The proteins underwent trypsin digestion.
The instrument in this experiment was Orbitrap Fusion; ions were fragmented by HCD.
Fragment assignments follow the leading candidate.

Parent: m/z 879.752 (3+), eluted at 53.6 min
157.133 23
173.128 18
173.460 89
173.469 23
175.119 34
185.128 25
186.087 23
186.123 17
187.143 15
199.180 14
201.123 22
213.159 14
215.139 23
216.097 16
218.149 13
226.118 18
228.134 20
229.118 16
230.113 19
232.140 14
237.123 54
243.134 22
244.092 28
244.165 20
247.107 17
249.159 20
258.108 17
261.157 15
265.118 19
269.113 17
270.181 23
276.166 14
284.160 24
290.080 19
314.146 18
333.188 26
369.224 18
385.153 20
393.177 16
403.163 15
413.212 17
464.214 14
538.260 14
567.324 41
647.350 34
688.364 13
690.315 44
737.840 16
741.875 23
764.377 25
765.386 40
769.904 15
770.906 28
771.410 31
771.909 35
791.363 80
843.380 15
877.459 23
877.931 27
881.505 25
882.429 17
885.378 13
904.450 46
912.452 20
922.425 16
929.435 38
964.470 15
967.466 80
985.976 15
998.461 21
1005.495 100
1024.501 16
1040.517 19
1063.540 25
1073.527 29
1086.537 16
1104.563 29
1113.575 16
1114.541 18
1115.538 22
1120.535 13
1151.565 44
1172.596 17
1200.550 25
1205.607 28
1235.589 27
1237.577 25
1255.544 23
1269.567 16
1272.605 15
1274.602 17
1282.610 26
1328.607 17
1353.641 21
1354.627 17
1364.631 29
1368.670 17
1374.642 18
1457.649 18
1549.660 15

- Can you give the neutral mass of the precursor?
  It is 2636.234 Da, since (m/z − 1.00728) × 3 gives that value.

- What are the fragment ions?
  175.119 [y1 +R], 232.140 [y2 +G], 333.188 [y3 +T], 690.315 [y6 +NQD], 791.363 [y7 +T], 904.450 [y8 +L], 1005.495 [y9 +T], 1104.563 [y10 +V], 1205.607 [y11 +T], 1368.670 [y12 +Y], 186.087 [b2 +GQ], 314.146 [b3 +Q], 413.212 [b4 +V], 1269.567 [b13], 216.097 [y4-NH3(2+)], 244.092 [internal ADG], 393.177 [internal GAYT]

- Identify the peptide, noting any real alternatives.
  1. GQQVNEDALADGAYTVTLTNQDTGR, probability 99%

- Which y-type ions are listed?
  y1, y2, y3, y6, y7, y8, y9, y10, y11 and y12.

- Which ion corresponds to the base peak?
  Ion: y9. m/z: 1005.495. Corresponds to the last 9 residues (TLTNQDTGR), charge 1+.

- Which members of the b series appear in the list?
  b2, b3, b4 and b13.

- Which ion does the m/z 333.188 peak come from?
  What appears at m/z 333.188 is y3, namely the last 3 residues (TGR), charge 1+.